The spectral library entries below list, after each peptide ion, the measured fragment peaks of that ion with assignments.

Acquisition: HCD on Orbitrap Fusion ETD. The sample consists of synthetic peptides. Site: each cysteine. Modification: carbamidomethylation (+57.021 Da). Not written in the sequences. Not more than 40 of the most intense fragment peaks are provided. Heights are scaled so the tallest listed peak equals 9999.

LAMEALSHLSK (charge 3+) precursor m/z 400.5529
104.053:5458 = M immonium
110.071:1904 = H immonium
114.091:1335
120.081:3869
127.087:6454
129.102:1808 = y1-H2O+
147.113:1594 = y1+
157.133:9999 = a2+
175.090:6723 = int(AM-CO)
185.128:4890 = b2+
188.074:2359
203.085:3418 = int(AM)
225.098:1479 = int(SH)
233.095:6391 = int(ME-CO)
234.145:2734 = y2+
251.150:1302 = int(HL)
261.090:5410 = int(ME)
329.687:1017
332.127:4235 = int(AME)
338.182:3383 = int(LSH)
347.228:2314 = y3+
378.224:1212 = y7++
398.215:1531
409.219:2365 = int(ALSH)
433.740:4226 = y8-H2O++
484.288:2822 = y4+
494.310:1045
508.270:2047 = y9++
520.249:1496
522.303:2195
538.259:1167
545.283:1284
571.319:6742 = y5+
651.348:1837
658.367:1894
684.404:4553 = y6+
755.440:9677 = y7+
770.366:1121
866.473:2064 = y8-H2O+
884.482:7704 = y8+
Probability correct: 99%

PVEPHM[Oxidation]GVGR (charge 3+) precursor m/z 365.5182
110.071:5546 = H immonium
120.081:2527
129.102:3249
130.086:1083
136.075:983
147.112:1473
166.061:1100
169.133:7568 = a2+
175.119:1896 = y1+
197.128:3047 = b2+
201.123:2903 = int(VE-CO)
207.124:1559 = int(PH-CO)
229.118:1601 = int(VE)
232.140:1110 = y2+
235.118:3657 = int(PH)
266.647:7309
275.207:843
280.645:2419 = b5++
292.654:834
304.666:7367 = y6-CH4SO++
309.659:1159
317.186:938
318.155:868
326.170:1667 = b3+
336.665:5781 = y6++
344.185:3203 = precursor-CH4SO+++
346.150:1183
353.192:8046 = y7-CH4SO++
385.192:7387 = y7++
388.230:7016 = y4+
408.708:4880
440.709:1683 = y8-H2O++
444.243:885
467.249:1210
471.267:9999 = y5-CH4SO+
535.264:3452 = y5+
608.326:1589 = y6-CH4SO+
672.324:961 = y6+
705.377:3286 = y7-CH4SO+
769.378:1662 = y7+
Probability correct: 99%

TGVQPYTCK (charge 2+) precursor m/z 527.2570
101.071:781 = Q immonium
129.102:1442 = y1-H2O+
147.113:433 = y1+
159.076:1559 = b2+
182.045:484
199.071:311
213.123:716
228.134:1129 = int(VQ)
258.144:1985 = b3+
263.068:401
275.171:900
307.143:953 = y2+
318.150:292
386.203:981 = b4+
389.681:1551 = y6-H2O++
408.190:1417 = y3+
410.192:394
442.191:510
469.753:507
486.247:425
495.258:1564
513.278:292
517.788:292
518.253:1053 = precursor-H2O++
522.200:324 = int(PYTC)
571.254:757 = y4+
592.286:915
599.363:406
633.393:338
650.293:551 = y5-H2O+
668.306:9999 = y5+
679.317:615
736.340:2008
778.354:1124 = y6-H2O+
779.338:3208 = y6-NH3+
791.463:1257
796.364:1186 = y6+
895.436:373 = y7+
940.394:759
952.452:420 = y8+
Probability correct: 99%

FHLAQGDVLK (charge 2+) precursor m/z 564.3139
110.071:1570 = H immonium
120.081:575 = F immonium
129.102:735 = y1-H2O+
130.086:633 = y1-NH3+
147.113:1412 = y1+
166.061:1262
212.118:492
223.155:297 = int(HL-CO)
225.098:504
233.164:295
251.150:575 = int(HL)
257.140:1952 = a2+
260.197:973 = y2+
268.108:2361
285.134:9999 = b2+
359.265:930 = y3+
398.218:3278 = b3+
469.255:516 = b4+
471.218:287
485.233:430
490.779:5014 = y9++
531.314:798 = y5+
546.796:1135
554.797:547
555.302:895 = precursor-H2O++
584.304:672
597.314:325 = b5+
615.362:304
622.293:273
642.348:377 = y6-NH3+
659.371:890 = y6+
721.361:285
730.409:4843 = y7+
769.359:1423 = b7+
840.435:284 = a8+
843.493:8549 = y8+
868.426:1570 = b8+
902.504:632
981.513:543 = b9+
989.539:552
Probability correct: 99%

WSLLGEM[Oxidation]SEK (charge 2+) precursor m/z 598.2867
120.081:525
129.102:706 = y1-H2O+
130.065:2143
132.081:1105
147.112:970 = y1+
147.412:471
156.080:320
159.091:7099 = W immonium
170.060:1448
199.180:654
217.133:659
228.113:721
239.081:513
246.123:1514 = a2+
256.108:3042 = b2-H2O+
257.091:2478
274.118:2695 = b2+
342.179:1472
352.165:583
363.188:721 = y3+
369.191:4165 = b3-H2O+
370.177:823
387.202:859 = b3+
405.188:751 = y7++
446.223:557 = y4-CH4SO+
472.288:330
510.220:1158 = y4+
557.775:547
575.773:320
580.769:1031
589.775:895 = precursor-NH3++
632.287:2425 = y6-CH4SO+
639.263:643 = y5+
696.285:9999 = y6+
745.370:2217 = y7-CH4SO+
809.370:7319 = y7+
858.459:2275 = y8-CH4SO+
922.454:5483 = y8+
945.490:1766 = y9-CH4SO+
1009.485:5922 = y9+
Probability correct: 99%